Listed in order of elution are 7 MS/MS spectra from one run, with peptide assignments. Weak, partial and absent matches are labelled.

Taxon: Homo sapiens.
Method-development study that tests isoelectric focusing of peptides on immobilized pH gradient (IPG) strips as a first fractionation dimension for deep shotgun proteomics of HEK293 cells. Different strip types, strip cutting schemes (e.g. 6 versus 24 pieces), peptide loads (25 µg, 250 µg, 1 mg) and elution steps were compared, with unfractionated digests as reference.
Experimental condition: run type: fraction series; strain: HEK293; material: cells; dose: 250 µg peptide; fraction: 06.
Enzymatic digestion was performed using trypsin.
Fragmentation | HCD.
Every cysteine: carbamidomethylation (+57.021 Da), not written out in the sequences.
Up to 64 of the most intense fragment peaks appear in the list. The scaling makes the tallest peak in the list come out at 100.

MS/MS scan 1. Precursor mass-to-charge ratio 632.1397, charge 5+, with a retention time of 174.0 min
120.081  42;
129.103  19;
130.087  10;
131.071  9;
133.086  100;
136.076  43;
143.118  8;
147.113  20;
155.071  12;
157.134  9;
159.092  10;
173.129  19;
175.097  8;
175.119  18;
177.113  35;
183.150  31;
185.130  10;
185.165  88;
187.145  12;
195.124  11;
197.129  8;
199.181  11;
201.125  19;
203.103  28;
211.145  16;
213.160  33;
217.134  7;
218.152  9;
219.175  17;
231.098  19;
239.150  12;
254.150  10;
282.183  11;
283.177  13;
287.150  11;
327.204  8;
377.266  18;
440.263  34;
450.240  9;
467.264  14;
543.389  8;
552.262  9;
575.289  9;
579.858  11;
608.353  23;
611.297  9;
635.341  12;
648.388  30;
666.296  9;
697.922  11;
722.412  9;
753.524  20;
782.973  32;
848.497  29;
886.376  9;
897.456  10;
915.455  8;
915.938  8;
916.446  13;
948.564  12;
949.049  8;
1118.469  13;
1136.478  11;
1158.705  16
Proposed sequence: LVIDWHNYGYSIMGLVHGPNHPLVLLAK, probability 0.90
PTMs: none; Calculated mass: 3155.6743 Da; Intensity explained: 39%; From protein: Chitobiosyldiphosphodolichol beta-mannosyltransferase (ALG1, Q9BT22)
Labelled peaks:
120.081  42 = ?;
129.103  19 = y1-H2O;
130.087  10 = y1-NH3;
131.071  9 = ?;
133.086  100 = ?;
136.076  43 = imm. Y;
143.118  8 = ?;
147.113  20 = y1;
155.071  12 = ?;
157.134  9 = ?;
159.092  10 = imm. W;
173.129  19 = ?;
175.097  8 = ?;
175.119  18 = ?;
177.113  35 = ?;
183.150  31 = ?;
185.130  10 = ?;
185.165  88 = a2;
187.145  12 = ?;
195.124  11 = ?;
197.129  8 = ?;
199.181  11 = ?;
201.125  19 = y2-NH3;
203.103  28 = ?;
211.145  16 = ?;
213.160  33 = b2;
217.134  7 = ?;
218.152  9 = y2;
219.175  17 = ?;
231.098  19 = ?;
239.150  12 = ?;
254.150  10 = ?;
282.183  11 = ?;
283.177  13 = ?;
287.150  11 = ?;
327.204  8 = ?;
377.266  18 = y7²⁺;
440.263  34 = ?;
450.240  9 = ?;
467.264  14 = ?;
543.389  8 = y5;
552.262  9 = int. IDWH;
575.289  9 = ?;
579.858  11 = y11²⁺;
608.353  23 = ?;
611.297  9 = ?;
635.341  12 = ?;
648.388  30 = y12²⁺;
666.296  9 = ?;
697.922  11 = y13²⁺;
722.412  9 = ?;
753.524  20 = y7;
782.973  32 = y15²⁺;
848.497  29 = y16²⁺;
886.376  9 = ?;
897.456  10 = ?;
915.455  8 = ?;
915.938  8 = ?;
916.446  13 = ?;
948.564  12 = y18²⁺;
949.049  8 = ?;
1118.469  13 = ?;
1136.478  11 = ?;
1158.705  16 = y11

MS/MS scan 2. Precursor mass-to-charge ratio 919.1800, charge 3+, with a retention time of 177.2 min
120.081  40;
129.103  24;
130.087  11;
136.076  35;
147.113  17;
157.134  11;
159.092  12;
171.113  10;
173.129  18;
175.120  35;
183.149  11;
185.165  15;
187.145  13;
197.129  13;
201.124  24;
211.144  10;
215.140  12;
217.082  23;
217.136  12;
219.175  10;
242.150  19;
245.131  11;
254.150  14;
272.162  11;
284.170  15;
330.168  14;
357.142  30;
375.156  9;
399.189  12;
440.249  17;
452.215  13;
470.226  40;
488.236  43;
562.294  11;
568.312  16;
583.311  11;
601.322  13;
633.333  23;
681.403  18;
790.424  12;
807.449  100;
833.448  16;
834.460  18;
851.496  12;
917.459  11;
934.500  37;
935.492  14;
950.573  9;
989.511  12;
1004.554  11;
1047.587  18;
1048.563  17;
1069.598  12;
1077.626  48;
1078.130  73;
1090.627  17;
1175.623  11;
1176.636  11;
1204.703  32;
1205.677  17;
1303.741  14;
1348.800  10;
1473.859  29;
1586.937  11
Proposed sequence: TDISAIPTLQ[Deamidated]QLGLVNGILPQQGIHK, probability 0.35 / TDISAIPTLQQ[Deamidated]LGLVNGILPQQGIHK, probability 0.30 / TDISAIPTLQQLGLVNGILPQQGIHK selected as M+1, probability 0.25
From protein: Coiled-coil domain-containing protein 14 (CCDC14, Q49A88)
Labelled peaks (top candidate):
120.081  40 = ?;
129.103  24 = y1-H2O;
130.087  11 = y1-NH3;
136.076  35 = ?;
147.113  17 = y1;
157.134  11 = ?;
159.092  12 = ?;
171.113  10 = ?;
173.129  18 = ?;
175.120  35 = ?;
183.149  11 = ?;
185.165  15 = ?;
187.145  13 = ?;
197.129  13 = ?;
201.124  24 = ?;
211.144  10 = ?;
215.140  12 = ?;
217.082  23 = b2;
217.136  12 = ?;
219.175  10 = ?;
242.150  19 = ?;
245.131  11 = ?;
254.150  14 = int. ISA-H2O;
272.162  11 = int. ISA;
284.170  15 = y2;
330.168  14 = b3;
357.142  30 = ?;
375.156  9 = ?;
399.189  12 = b4-H2O;
440.249  17 = ?;
452.215  13 = ?;
470.226  40 = b5-H2O;
488.236  43 = b5;
562.294  11 = ?;
568.312  16 = ?;
583.311  11 = b6-H2O;
601.322  13 = b6;
633.333  23 = ?;
681.403  18 = ?;
790.424  12 = y7-NH3;
807.449  100 = y7;
833.448  16 = ?;
834.460  18 = ?;
851.496  12 = ?;
917.459  11 = ?;
934.500  37 = ?;
935.492  14 = ?;
950.573  9 = ?;
989.511  12 = ?;
1004.554  11 = ?;
1047.587  18 = ?;
1048.563  17 = ?;
1069.598  12 = y20-NH3²⁺;
1077.626  48 = ?;
1078.130  73 = y20²⁺;
1090.627  17 = y10;
1175.623  11 = ?;
1176.636  11 = ?;
1204.703  32 = ?;
1205.677  17 = ?;
1303.741  14 = y12;
1348.800  10 = ?;
1473.859  29 = y14;
1586.937  11 = y15

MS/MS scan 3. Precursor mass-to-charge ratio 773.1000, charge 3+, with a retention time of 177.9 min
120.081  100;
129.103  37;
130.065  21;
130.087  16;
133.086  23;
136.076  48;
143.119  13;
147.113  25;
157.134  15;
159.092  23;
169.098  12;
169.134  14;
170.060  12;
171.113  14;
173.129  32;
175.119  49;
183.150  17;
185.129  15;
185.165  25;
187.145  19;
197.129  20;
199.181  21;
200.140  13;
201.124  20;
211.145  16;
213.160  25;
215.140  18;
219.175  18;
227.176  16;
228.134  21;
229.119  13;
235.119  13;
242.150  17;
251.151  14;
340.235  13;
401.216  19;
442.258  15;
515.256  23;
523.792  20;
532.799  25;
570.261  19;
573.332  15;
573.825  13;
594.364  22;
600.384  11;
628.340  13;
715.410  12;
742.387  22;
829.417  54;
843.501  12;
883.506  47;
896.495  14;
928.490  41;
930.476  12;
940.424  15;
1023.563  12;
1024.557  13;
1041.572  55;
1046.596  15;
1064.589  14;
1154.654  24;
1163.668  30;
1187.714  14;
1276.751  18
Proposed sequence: [Acetyl]-IAIPGLAGAGNSVLLVSNLNPER, probability 0.90
PTMs: acetylation on the N-terminus; Calculated mass: 2316.2801 Da; Intensity explained: 25%; From protein: Polypyrimidine tract-binding protein 1 (PTBP1, P26599)
Labelled peaks:
120.081  100 = ?;
129.103  37 = ?;
130.065  21 = ?;
130.087  16 = ?;
133.086  23 = ?;
136.076  48 = ?;
143.119  13 = ?;
147.113  25 = ?;
157.134  15 = ?;
159.092  23 = ?;
169.098  12 = ?;
169.134  14 = ?;
170.060  12 = ?;
171.113  14 = ?;
173.129  32 = ?;
175.119  49 = y1;
183.150  17 = ?;
185.129  15 = ?;
185.165  25 = ?;
187.145  19 = ?;
197.129  20 = ?;
199.181  21 = ?;
200.140  13 = ?;
201.124  20 = ?;
211.145  16 = ?;
213.160  25 = ?;
215.140  18 = ?;
219.175  18 = ?;
227.176  16 = ?;
228.134  21 = ?;
229.119  13 = ?;
235.119  13 = ?;
242.150  17 = int. GLA;
251.151  14 = ?;
340.235  13 = ?;
401.216  19 = y3;
442.258  15 = ?;
515.256  23 = y4;
523.792  20 = ?;
532.799  25 = ?;
570.261  19 = ?;
573.332  15 = ?;
573.825  13 = ?;
594.364  22 = ?;
600.384  11 = ?;
628.340  13 = y5;
715.410  12 = ?;
742.387  22 = y6;
829.417  54 = y7;
843.501  12 = ?;
883.506  47 = ?;
896.495  14 = ?;
928.490  41 = y8;
930.476  12 = ?;
940.424  15 = ?;
1023.563  12 = y9-H2O;
1024.557  13 = y9-NH3;
1041.572  55 = y9;
1046.596  15 = ?;
1064.589  14 = b12;
1154.654  24 = y10;
1163.668  30 = ?;
1187.714  14 = ?;
1276.751  18 = ?

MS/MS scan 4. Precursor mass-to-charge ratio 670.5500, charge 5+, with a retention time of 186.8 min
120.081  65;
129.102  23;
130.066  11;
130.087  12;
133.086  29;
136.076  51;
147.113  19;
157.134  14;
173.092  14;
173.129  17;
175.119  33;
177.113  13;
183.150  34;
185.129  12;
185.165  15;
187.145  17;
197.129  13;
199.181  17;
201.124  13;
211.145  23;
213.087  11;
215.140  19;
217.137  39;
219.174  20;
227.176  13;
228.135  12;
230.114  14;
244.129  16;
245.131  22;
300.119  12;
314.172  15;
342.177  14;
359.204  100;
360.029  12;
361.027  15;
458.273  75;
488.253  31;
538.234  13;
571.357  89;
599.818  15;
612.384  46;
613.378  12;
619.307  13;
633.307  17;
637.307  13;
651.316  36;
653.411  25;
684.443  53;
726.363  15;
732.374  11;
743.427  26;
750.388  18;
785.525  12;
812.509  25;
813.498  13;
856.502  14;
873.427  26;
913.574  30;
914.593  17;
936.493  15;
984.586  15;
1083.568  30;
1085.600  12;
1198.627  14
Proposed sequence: MITAAYVPLPTYHNLFPDSMTATQLLVPSR selected as M+1, probability 0.90
PTMs: none; Calculated mass: 3346.7094 Da; Intensity explained: 61%; From protein: RNA-binding protein 39 (RBM39, Q14498)
Labelled peaks:
120.081  65 = imm. F;
129.102  23 = ?;
130.066  11 = ?;
130.087  12 = ?;
133.086  29 = ?;
136.076  51 = imm. Y;
147.113  19 = ?;
157.134  14 = ?;
173.092  14 = int. TA;
173.129  17 = ?;
175.119  33 = y1;
177.113  13 = ?;
183.150  34 = int. PL-CO;
185.129  12 = ?;
185.165  15 = ?;
187.145  17 = int. IT-CO;
197.129  13 = int. VP;
199.181  17 = int. LL-CO;
201.124  13 = ?;
211.145  23 = int. PL;
213.087  11 = int. PD;
215.140  19 = int. IT;
217.137  39 = a2;
219.174  20 = ?;
227.176  13 = int. LL;
228.135  12 = int. NL;
230.114  14 = int. TQ;
244.129  16 = int. TAA;
245.131  22 = b2;
300.119  12 = int. PDS;
314.172  15 = ?;
342.177  14 = y3-NH3;
359.204  100 = y3;
360.029  12 = ?;
361.027  15 = ?;
458.273  75 = y4;
488.253  31 = b5;
538.234  13 = ?;
571.357  89 = y5;
599.818  15 = ?;
612.384  46 = ?;
613.378  12 = ?;
619.307  13 = ?;
633.307  17 = b6-H2O;
637.307  13 = ?;
651.316  36 = b6;
653.411  25 = ?;
684.443  53 = y6;
726.363  15 = int. PTYHNL;
732.374  11 = b7-H2O;
743.427  26 = ?;
750.388  18 = b7;
785.525  12 = ?;
812.509  25 = ?;
813.498  13 = ?;
856.502  14 = ?;
873.427  26 = ?;
913.574  30 = ?;
914.593  17 = ?;
936.493  15 = y17-H2O²⁺;
984.586  15 = y9;
1083.568  30 = ?;
1085.600  12 = ?;
1198.627  14 = ?

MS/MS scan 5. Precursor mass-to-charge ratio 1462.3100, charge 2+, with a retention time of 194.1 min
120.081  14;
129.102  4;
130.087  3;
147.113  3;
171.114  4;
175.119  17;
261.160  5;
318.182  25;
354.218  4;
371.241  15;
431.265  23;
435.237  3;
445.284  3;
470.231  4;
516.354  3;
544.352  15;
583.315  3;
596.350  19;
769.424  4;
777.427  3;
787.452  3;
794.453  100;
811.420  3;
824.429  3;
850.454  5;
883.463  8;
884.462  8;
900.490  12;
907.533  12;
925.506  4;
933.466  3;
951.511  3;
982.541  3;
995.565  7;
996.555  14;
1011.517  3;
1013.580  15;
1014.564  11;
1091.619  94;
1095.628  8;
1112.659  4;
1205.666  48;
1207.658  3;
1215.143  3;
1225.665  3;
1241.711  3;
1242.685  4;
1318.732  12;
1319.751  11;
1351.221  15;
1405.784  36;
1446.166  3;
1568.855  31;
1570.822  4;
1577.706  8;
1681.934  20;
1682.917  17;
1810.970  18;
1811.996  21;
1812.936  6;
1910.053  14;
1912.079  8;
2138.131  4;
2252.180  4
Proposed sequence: AVFLLQNNLVELYSLNPSLPTPQPVR selected as M+1, probability 0.90
PTMs: none; Calculated mass: 2921.6015 Da; Intensity explained: 78%; From protein: WD repeat-containing protein 3 (WDR3, Q9UNX4)
Labelled peaks:
120.081  14 = imm. F;
129.102  4 = ?;
130.087  3 = ?;
147.113  3 = ?;
171.114  4 = b2;
175.119  17 = y1;
261.160  5 = int. FL;
318.182  25 = b3;
354.218  4 = y3-NH3;
371.241  15 = y3;
431.265  23 = b4;
435.237  3 = ?;
445.284  3 = ?;
470.231  4 = ?;
516.354  3 = a5;
544.352  15 = b5;
583.315  3 = ?;
596.350  19 = y5;
769.424  4 = b7-NH3;
777.427  3 = y7-NH3;
787.452  3 = ?;
794.453  100 = y7;
811.420  3 = ?;
824.429  3 = ?;
850.454  5 = ?;
883.463  8 = b8-NH3;
884.462  8 = b8-NH3+i;
900.490  12 = b8;
907.533  12 = y8;
925.506  4 = ?;
933.466  3 = ?;
951.511  3 = ?;
982.541  3 = ?;
995.565  7 = b9-H2O;
996.555  14 = b9-NH3;
1011.517  3 = ?;
1013.580  15 = b9;
1014.564  11 = ?;
1091.619  94 = y10;
1095.628  8 = b10-NH3;
1112.659  4 = b10;
1205.666  48 = y11;
1207.658  3 = ?;
1215.143  3 = ?;
1225.665  3 = ?;
1241.711  3 = b11;
1242.685  4 = ?;
1318.732  12 = y12;
1319.751  11 = ?;
1351.221  15 = ?;
1405.784  36 = y13;
1446.166  3 = ?;
1568.855  31 = y14;
1570.822  4 = ?;
1577.706  8 = ?;
1681.934  20 = y15;
1682.917  17 = ?;
1810.970  18 = y16;
1811.996  21 = ?;
1812.936  6 = ?;
1910.053  14 = y17;
1912.079  8 = ?;
2138.131  4 = ?;
2252.180  4 = ?

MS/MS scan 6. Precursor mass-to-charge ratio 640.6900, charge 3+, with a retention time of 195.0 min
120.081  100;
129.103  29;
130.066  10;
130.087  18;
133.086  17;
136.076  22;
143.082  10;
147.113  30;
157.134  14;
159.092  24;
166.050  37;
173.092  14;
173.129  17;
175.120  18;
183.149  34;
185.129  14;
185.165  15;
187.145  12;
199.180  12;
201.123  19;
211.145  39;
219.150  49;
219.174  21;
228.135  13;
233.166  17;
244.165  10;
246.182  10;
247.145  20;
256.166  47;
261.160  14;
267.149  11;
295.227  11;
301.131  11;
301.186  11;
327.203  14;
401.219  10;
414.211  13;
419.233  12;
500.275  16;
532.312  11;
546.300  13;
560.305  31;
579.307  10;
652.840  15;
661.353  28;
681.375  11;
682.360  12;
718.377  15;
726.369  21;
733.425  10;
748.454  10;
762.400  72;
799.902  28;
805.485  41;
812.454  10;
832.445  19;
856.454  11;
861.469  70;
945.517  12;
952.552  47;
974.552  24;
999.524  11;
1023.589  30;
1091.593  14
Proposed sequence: FVTAIWNLLVTTGQEVK selected as M+1, probability 0.90
PTMs: none; Calculated mass: 1918.0564 Da; Intensity explained: 42%; From protein: Exportin-2 (CSE1L, P55060)
Labelled peaks:
120.081  100 = imm. F;
129.103  29 = y1-H2O;
130.066  10 = ?;
130.087  18 = y1-NH3;
133.086  17 = ?;
136.076  22 = ?;
143.082  10 = ?;
147.113  30 = y1;
157.134  14 = ?;
159.092  24 = imm. W;
166.050  37 = ?;
173.092  14 = ?;
173.129  17 = ?;
175.120  18 = ?;
183.149  34 = ?;
185.129  14 = ?;
185.165  15 = ?;
187.145  12 = ?;
199.180  12 = ?;
201.123  19 = ?;
211.145  39 = ?;
219.150  49 = a2;
219.174  21 = ?;
228.135  13 = ?;
233.166  17 = ?;
244.165  10 = ?;
246.182  10 = y2;
247.145  20 = b2;
256.166  47 = ?;
261.160  14 = ?;
267.149  11 = ?;
295.227  11 = ?;
301.131  11 = ?;
301.186  11 = ?;
327.203  14 = ?;
401.219  10 = b4-H2O;
414.211  13 = int. IWN;
419.233  12 = b4;
500.275  16 = ?;
532.312  11 = b5;
546.300  13 = ?;
560.305  31 = y5;
579.307  10 = ?;
652.840  15 = ?;
661.353  28 = y6;
681.375  11 = ?;
682.360  12 = ?;
718.377  15 = ?;
726.369  21 = ?;
733.425  10 = ?;
748.454  10 = ?;
762.400  72 = y7;
799.902  28 = ?;
805.485  41 = ?;
812.454  10 = ?;
832.445  19 = b7;
856.454  11 = ?;
861.469  70 = y8;
945.517  12 = b8;
952.552  47 = ?;
974.552  24 = y9;
999.524  11 = ?;
1023.589  30 = ?;
1091.593  14 = ?

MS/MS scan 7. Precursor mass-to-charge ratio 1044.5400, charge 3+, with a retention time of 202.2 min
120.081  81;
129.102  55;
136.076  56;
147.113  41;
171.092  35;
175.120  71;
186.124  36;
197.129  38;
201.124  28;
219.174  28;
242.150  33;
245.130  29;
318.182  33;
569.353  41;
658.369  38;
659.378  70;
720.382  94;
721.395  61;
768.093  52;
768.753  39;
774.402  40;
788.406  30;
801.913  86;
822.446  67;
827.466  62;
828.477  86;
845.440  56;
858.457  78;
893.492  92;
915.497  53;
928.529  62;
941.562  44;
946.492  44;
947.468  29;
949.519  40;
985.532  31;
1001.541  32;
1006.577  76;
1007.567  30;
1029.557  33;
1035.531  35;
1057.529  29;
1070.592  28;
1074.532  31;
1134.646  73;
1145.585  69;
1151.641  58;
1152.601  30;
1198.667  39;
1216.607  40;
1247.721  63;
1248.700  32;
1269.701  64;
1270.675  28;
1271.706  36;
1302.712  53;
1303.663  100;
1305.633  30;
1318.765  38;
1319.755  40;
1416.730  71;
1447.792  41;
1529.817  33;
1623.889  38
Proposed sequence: KPLMVLFGDVAMHYILSAAQTADGGGLVEK, probability 0.90
PTMs: none; Calculated mass: 3130.6195 Da; Intensity explained: 43%; From protein: Exportin-5 (XPO5, Q9HAV4)
Labelled peaks:
120.081  81 = imm. F;
129.102  55 = y1-H2O;
136.076  56 = imm. Y;
147.113  41 = y1;
171.092  35 = ?;
175.120  71 = ?;
186.124  36 = ?;
197.129  38 = ?;
201.124  28 = ?;
219.174  28 = ?;
242.150  33 = ?;
245.130  29 = ?;
318.182  33 = int. LFG;
569.353  41 = b5;
658.369  38 = ?;
659.378  70 = y7;
720.382  94 = b13²⁺;
721.395  61 = ?;
768.093  52 = ?;
768.753  39 = ?;
774.402  40 = y8;
788.406  30 = ?;
801.913  86 = b14²⁺;
822.446  67 = ?;
827.466  62 = ?;
828.477  86 = ?;
845.440  56 = y9;
858.457  78 = b15²⁺;
893.492  92 = ?;
915.497  53 = ?;
928.529  62 = ?;
941.562  44 = ?;
946.492  44 = y10;
947.468  29 = ?;
949.519  40 = b17-H2O²⁺;
985.532  31 = b18-NH3²⁺;
1001.541  32 = b9;
1006.577  76 = ?;
1007.567  30 = ?;
1029.557  33 = b19²⁺;
1035.531  35 = ?;
1057.529  29 = y11-NH3;
1070.592  28 = ?;
1074.532  31 = y11;
1134.646  73 = ?;
1145.585  69 = y12;
1151.641  58 = ?;
1152.601  30 = ?;
1198.667  39 = ?;
1216.607  40 = y13;
1247.721  63 = ?;
1248.700  32 = ?;
1269.701  64 = ?;
1270.675  28 = ?;
1271.706  36 = ?;
1302.712  53 = b12;
1303.663  100 = y14;
1305.633  30 = ?;
1318.765  38 = ?;
1319.755  40 = ?;
1416.730  71 = y15;
1447.792  41 = ?;
1529.817  33 = y16;
1623.889  38 = ?